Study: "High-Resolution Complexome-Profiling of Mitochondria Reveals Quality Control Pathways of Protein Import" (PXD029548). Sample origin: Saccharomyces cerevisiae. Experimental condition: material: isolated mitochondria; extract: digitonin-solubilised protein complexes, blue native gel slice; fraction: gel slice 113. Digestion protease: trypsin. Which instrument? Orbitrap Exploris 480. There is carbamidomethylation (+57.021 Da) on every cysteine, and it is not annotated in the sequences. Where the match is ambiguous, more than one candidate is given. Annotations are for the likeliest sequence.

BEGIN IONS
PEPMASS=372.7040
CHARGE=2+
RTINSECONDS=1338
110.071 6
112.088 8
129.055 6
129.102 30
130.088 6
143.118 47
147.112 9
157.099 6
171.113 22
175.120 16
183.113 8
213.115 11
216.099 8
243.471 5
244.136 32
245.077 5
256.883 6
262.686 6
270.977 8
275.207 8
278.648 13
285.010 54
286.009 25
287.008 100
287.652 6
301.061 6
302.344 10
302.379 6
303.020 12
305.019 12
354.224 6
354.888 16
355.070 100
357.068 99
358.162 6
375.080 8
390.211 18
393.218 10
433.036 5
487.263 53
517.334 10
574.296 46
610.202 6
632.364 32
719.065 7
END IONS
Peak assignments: y1 +R (175.120) | y3 +SQ (390.211) | y4 +P (487.263) | y4^2+ (244.136) | y5 +S (574.296) | y5^2+ (287.652) | b2 +GL (171.113) | y5-H2O^2+ (278.648) | a2 (143.118) | imm R-NH3 (112.088)
Putative IDs:
* GLSPSQR [0.90]
Explained intensity: 28%; Backbone bonds with an ion: 4 of 6; Measured neutral mass: 743.393 Da; Residues the ladder does not order: G1-L2, S5-Q6